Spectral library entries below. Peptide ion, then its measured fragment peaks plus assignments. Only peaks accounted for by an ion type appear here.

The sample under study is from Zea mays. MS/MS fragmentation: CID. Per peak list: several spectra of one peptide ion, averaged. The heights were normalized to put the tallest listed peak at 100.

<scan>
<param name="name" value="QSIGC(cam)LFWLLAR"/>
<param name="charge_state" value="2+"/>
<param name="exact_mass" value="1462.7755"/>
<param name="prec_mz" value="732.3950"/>
<mz>246.1525 311.1653 312.1504 329.1748 359.2335 368.1872 369.1712 386.1944 472.3160 478.2030 528.2144 529.1996 546.2282 624.8397 641.2948 642.2826 658.3934 659.3087 723.3787 789.3488 805.4607 918.5419 975.4268 1078.5721 1088.5201 1135.5944 1248.6772 1335.7188</mz>
<intensity>8 8 5 6 16 4 12 16 31 3 3 14 5 5 4 17 62 4 100 12 77 42 7 16 4 53 16 6</intensity>
<ion>"y2" "b3-H2O" "b3-NH3" "b3" "y3" "b4-H2O" "b4-NH3" "b4" "y4" "int(GC(cam)LF)" "b5-H2O" "b5-NH3" "b5" "y10++" "b6-H2O" "b6-NH3" "y5" "b6" "parent-H2O++" "b7-NH3" "y6" "y7" "b8-NH3" "y8" "b9-NH3" "y9" "y10" "y11"</ion>
</scan>
Match confidence: 99%

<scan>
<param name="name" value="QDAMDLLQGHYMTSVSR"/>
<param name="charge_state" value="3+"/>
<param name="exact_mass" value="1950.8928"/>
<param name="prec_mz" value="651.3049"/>
<mz>429.1399 519.2372 543.1778 544.1634 549.2908 574.7589 583.2679 583.7671 639.8047 645.2923 657.2457 680.3290 696.3505 745.3531 753.8615 769.3411 819.3774 843.3919 854.8966 912.4133 954.4208 980.4441 1037.4735 1038.4716</mz>
<intensity>8 15 11 34 20 20 19 23 39 100 14 30 48 9 85 7 28 39 39 21 5 17 12 13</intensity>
<ion>"b4-NH3" "y9++" "b5-H2O" "b5-NH3" "y5" "y10-NH3++" "y10++" "y10++ isotope" "y11++" "parent-H2O+++" "b6-NH3" "y6" "y12++" "y13-NH3++" "y13++" "b7-H2O" "y14++" "y7" "y15++" "y16++" "b9-H2O" "y8" "y9" "y9 isotope"</ion>
</scan>
Match confidence: 99%